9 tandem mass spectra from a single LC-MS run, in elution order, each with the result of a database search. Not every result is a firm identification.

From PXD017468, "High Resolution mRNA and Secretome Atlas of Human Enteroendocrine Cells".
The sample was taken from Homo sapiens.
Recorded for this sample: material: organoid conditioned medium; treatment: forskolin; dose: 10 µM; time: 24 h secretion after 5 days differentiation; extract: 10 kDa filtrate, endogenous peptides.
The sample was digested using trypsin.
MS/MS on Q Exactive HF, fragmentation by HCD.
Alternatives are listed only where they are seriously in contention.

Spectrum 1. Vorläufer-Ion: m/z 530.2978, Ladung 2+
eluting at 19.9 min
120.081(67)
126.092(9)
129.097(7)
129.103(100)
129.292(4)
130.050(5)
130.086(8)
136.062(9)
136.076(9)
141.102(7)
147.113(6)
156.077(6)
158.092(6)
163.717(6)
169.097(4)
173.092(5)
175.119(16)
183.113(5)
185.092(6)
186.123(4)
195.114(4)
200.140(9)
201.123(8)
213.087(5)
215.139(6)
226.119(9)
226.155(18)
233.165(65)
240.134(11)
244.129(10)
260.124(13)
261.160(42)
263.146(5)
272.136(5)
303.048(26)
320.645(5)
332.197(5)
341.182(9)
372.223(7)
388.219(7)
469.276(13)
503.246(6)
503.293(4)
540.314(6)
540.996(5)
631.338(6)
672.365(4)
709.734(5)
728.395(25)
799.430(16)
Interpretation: FLAPKDKPSG
Assignment confidence: 99%
Protein's organism: Homo sapiens
Observed mass: 1058.581 Da
Annotated peaks:
120.081 imm(F)
141.102 internal-AP-CO
169.097 internal-AP
185.092 internal-PS
226.155 internal-PK
233.165 a2
244.129 internal-KD
260.124 y3
261.160 b2
332.197 b3
341.182 internal-PKD
372.223 internal-KDK
388.219 y4
469.276 internal-PKDK
503.246 y5
540.314 b5-NH3
631.338 y6
672.365 b6
728.395 y7
799.430 y8

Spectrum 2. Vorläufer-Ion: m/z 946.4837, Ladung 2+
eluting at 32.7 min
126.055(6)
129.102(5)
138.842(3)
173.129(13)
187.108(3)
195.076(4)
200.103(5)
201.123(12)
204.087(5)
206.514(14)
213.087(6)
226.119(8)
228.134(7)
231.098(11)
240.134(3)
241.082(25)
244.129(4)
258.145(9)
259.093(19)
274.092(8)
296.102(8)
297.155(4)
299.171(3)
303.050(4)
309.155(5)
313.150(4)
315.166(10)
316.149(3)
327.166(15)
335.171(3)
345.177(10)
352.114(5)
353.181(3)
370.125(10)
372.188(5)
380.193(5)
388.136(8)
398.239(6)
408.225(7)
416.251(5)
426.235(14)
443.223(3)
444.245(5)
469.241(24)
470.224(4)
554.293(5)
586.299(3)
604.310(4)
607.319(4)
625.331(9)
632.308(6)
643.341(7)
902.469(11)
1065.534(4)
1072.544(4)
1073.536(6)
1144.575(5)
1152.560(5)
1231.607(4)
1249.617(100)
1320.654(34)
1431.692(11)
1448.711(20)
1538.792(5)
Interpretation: SLGSVQAPSYGARPVSSAAS
Assignment confidence: 90%
Protein's organism: Homo sapiens
Observed mass: 1890.953 Da
Annotated peaks:
173.129 a2
187.108 internal-SV
200.103 internal-QA
201.123 b2
226.119 internal-GSV-H2O
228.134 internal-VQ
240.134 b3-H2O
244.129 internal-GSV
258.145 b3
297.155 internal-QAP
299.171 internal-VQA
315.166 internal-SVQ
327.166 b4-H2O
345.177 b4
372.188 internal-GSVQ
416.251 a5
426.235 b5-H2O
443.223 y10-NH3++
444.245 b5
554.293 b6-H2O
625.331 b7-H2O
643.341 b7
902.469 y10
1065.534 y11
1152.560 y12
1231.607 y13-H2O
1249.617 y13
1320.654 y14
1431.692 y15-NH3
1448.711 y15

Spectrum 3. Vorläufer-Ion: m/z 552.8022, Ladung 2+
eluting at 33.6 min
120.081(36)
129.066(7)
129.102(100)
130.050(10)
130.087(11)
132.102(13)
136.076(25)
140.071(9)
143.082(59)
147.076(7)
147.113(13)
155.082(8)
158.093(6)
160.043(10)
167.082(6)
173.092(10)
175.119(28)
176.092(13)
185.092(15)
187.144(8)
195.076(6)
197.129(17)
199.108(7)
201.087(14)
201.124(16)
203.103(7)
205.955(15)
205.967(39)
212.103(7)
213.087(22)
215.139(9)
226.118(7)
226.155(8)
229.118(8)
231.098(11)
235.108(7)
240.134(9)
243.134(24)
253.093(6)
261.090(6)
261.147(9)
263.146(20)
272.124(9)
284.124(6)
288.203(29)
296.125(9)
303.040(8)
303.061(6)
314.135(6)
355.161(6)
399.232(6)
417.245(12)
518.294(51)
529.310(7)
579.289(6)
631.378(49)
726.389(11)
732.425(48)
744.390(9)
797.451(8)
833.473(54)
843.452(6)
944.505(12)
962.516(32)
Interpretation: AAETTLTELR
Assignment confidence: 99%
Protein's organism: Homo sapiens
Observed mass: 1103.590 Da
Annotated peaks:
143.082 b2
158.093 y1-NH3
175.119 y1
272.124 b3
288.203 y2
355.161 b4-H2O
399.232 y3-H2O
417.245 y3
518.294 y4
631.378 y5
732.425 y6
833.473 y7
944.505 y8-H2O
962.516 y8

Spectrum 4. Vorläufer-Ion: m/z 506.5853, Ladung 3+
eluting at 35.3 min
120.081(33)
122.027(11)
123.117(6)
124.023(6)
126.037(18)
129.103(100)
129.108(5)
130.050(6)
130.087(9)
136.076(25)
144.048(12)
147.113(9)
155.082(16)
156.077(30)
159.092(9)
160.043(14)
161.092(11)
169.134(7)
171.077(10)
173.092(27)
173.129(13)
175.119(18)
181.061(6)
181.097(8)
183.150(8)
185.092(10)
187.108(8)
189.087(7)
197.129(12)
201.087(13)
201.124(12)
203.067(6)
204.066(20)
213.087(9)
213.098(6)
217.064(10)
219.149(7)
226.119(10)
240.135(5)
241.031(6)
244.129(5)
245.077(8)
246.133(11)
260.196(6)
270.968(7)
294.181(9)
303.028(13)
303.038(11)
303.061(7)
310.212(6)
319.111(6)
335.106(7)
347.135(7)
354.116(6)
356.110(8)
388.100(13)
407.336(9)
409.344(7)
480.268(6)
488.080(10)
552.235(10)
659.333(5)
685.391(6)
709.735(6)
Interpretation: AEQDEMRLELQR
Assignment confidence: 30%
Observed mass: 1516.734 Da
Annotated peaks:
173.092 a2
175.119 y1
201.087 b2
659.333 y10++

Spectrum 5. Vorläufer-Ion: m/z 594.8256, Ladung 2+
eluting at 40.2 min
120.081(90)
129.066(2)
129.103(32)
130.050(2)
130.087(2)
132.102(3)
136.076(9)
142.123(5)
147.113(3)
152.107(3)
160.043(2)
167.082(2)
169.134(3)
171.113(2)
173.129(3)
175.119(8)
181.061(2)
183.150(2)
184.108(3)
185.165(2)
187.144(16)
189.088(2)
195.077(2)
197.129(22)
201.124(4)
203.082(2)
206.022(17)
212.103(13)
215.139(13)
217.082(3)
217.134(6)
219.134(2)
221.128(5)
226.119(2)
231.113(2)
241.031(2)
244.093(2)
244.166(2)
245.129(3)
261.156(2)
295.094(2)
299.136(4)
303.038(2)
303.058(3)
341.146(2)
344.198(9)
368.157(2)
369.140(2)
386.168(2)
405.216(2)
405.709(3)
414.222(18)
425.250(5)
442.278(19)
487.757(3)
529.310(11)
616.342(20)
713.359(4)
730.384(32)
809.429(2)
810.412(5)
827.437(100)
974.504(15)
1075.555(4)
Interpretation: LTFPNSSPGLR
Assignment confidence: 99%
Protein's organism: Homo sapiens
Observed mass: 1187.637 Da
Annotated peaks:
120.081 imm(F)
171.113 internal-GL
175.119 y1
184.108 internal-PN-CO
187.144 a2
197.129 b2-H2O
212.103 internal-PN
215.139 b2
217.134 internal-FP-CO
245.129 internal-FP
299.136 internal-PNS
344.198 b3-H2O
386.168 internal-PNSS
405.216 y8-H2O++
405.709 y8-NH3++
414.222 y8++
425.250 y4-NH3
442.278 y4
487.757 y9++
529.310 y5
616.342 y6
713.359 y7-NH3
730.384 y7
809.429 y8-H2O
810.412 y8-NH3
827.437 y8
974.504 y9
1075.555 y10

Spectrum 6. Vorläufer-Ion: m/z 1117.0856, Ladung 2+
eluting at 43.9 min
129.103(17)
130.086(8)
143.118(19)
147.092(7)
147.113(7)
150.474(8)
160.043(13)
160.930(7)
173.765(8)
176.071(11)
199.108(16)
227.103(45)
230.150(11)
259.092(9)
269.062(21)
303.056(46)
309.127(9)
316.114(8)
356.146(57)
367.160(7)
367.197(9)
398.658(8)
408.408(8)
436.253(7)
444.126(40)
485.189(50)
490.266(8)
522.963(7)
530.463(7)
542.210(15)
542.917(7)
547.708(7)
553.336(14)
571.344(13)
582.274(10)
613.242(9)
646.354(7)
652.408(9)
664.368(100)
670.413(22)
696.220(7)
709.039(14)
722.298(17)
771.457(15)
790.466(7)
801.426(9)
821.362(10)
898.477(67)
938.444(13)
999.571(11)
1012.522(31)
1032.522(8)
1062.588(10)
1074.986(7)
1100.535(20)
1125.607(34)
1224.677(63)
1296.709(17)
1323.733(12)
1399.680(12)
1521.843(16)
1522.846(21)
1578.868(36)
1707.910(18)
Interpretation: AVPEEEGPTVVLNPHPSLGYK
Assignment confidence: 99%
Protein's organism: Homo sapiens
Observed mass: 2232.157 Da
Annotated peaks:
129.103 y1-H2O
130.086 y1-NH3
143.118 a2
147.113 y1
316.114 internal-EEG
356.146 internal-PEE
367.197 y3
485.189 internal-PEEE
542.210 internal-PEEEG
646.354 y6-H2O
664.368 y6
801.426 y7
898.477 y8
1012.522 y9
1125.607 y10
1224.677 y11
1323.733 y12
1521.843 y14
1522.846 y14 13C
1578.868 y15
1707.910 y16

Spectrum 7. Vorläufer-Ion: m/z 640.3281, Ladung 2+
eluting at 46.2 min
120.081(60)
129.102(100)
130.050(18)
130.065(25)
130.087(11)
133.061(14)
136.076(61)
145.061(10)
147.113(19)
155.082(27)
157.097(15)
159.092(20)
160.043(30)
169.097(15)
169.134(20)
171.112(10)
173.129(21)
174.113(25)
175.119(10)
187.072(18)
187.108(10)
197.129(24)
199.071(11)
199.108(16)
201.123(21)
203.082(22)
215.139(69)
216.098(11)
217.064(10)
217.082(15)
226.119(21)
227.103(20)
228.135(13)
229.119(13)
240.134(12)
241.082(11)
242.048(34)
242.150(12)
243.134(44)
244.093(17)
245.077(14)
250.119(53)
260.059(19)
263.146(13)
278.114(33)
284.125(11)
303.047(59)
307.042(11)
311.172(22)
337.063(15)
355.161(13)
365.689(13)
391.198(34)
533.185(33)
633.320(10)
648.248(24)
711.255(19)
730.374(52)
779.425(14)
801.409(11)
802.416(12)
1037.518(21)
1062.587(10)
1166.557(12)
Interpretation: LEEEYENLLK
Assignment confidence: 70%
Observed mass: 1278.642 Da
Annotated peaks:
129.102 y1-H2O
130.087 y1-NH3
136.076 imm(Y)
147.113 y1
215.139 a2
243.134 b2
779.425 y6
1037.518 y8
1166.557 y9

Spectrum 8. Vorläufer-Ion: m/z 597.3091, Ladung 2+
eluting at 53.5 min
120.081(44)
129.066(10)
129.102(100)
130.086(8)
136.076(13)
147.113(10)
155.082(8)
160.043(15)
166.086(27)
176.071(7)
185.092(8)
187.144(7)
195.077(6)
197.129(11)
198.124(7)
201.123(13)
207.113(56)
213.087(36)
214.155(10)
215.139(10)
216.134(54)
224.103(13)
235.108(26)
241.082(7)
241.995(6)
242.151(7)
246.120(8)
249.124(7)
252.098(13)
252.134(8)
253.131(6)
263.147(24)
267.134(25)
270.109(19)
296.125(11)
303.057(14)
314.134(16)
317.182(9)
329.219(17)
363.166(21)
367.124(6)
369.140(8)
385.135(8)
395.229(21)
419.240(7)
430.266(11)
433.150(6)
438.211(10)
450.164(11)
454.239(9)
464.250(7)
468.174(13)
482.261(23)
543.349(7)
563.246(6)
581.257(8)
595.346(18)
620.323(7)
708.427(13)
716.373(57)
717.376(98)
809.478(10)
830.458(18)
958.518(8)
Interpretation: DGPDTLLSKTF
Assignment confidence: 98%
Protein's organism: Homo sapiens
Observed mass: 1192.604 Da
Annotated peaks:
120.081 imm(F)
166.086 y1
249.124 y2-H2O
252.098 b3-H2O
267.134 y2
270.109 b3
296.125 internal-PDT-H2O
314.134 internal-PDT
317.182 internal-SKT
329.219 internal-LSK
367.124 b4-H2O
385.135 b4
395.229 y3
430.266 internal-LSKT
454.239 y8-NH3++
464.250 y4-H2O
468.174 b5-H2O
482.261 y4
581.257 b6-H2O
595.346 y5
708.427 y6
809.478 y7

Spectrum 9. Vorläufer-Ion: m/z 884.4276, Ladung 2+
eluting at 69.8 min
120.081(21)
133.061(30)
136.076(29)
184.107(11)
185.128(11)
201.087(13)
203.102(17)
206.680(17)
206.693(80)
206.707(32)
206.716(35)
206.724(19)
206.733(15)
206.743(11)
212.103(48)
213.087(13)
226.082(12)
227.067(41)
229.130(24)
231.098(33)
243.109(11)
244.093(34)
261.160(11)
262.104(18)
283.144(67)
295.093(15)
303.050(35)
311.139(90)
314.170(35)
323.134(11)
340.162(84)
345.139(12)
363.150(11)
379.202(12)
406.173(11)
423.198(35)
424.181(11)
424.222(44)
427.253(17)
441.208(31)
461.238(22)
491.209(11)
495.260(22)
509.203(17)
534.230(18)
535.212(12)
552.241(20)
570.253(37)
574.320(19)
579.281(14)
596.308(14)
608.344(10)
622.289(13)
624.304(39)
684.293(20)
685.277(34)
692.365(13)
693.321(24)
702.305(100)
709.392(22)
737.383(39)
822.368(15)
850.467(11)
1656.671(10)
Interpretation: YFLAELLSEPNQTEN
Assignment confidence: 99%
Protein's organism: Homo sapiens
Observed mass: 1766.841 Da
Annotated peaks:
120.081 imm(F)
133.061 y1
136.076 imm(Y)
244.093 y2-H2O
262.104 y2
283.144 a2
311.139 b2
314.170 internal-LAE
340.162 internal-PNQ
345.139 y3-H2O
363.150 y3
424.222 b3
427.253 internal-LAEL
441.208 internal-PNQT
461.238 internal-FLAE
491.209 y4
495.260 b4
570.253 internal-PNQTE
596.308 a5
624.304 b5
684.293 y6-H2O
685.277 y6-NH3
702.305 y6
709.392 a6
737.383 b6
850.467 b7